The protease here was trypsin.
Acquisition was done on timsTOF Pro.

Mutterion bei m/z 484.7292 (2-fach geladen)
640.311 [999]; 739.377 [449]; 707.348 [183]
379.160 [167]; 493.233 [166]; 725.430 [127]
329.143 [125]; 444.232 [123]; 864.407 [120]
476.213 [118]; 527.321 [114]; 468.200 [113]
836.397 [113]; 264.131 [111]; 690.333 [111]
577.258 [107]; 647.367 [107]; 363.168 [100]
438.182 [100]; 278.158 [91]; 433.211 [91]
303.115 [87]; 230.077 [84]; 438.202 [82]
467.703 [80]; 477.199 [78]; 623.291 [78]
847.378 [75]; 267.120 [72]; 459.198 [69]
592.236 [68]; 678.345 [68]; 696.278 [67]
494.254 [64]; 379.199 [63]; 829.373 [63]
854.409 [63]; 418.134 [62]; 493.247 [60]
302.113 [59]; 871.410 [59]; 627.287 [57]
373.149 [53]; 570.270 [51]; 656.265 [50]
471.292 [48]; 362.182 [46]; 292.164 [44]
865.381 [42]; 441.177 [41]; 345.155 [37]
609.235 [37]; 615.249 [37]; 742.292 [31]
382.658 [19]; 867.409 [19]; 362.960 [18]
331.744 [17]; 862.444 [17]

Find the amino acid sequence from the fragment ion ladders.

Neutral precursor mass: 967.444 Da, from m/z 484.7292 at charge 2+.

Take water plus a proton (19.018) as the start and read the y series from the C-terminus:
y(n) 379.199: +360.181 = an unassigned stretch
y(n) 493.247: +114.048 = N
y(n) 640.311: +147.064 = F
y(n) 739.377: +99.066 = V
y(n) 854.409: +115.032 = D
How far from the last y ion to MH+? 114.04 = N

Reading from the N-terminal end, the b series starts at a proton (1.007):
b2 230.077: +229.070 = possibly D + N
b3 329.143: +99.066 = V
b4 476.213: +147.070 = F

The steps fix NDVFN{360.181}, where a mass stands for residues that they leave open.

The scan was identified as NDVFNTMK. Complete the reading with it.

360.181: TMK, 360.183 by calculation
The whole peptide comes to 967.443 Da, against 967.444 measured.

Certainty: 99%
Explained peaks: 230.08 (b2), 329.14 (b3), 345.16 (FNT-H2O internal), 363.17 (FNT internal), 379.20 (y3), 476.21 (b4), 493.25 (y4), 623.29 (y5-NH3), 640.31 (y5), 739.38 (y6), 836.40 (y7-H2O), 854.41 (y7)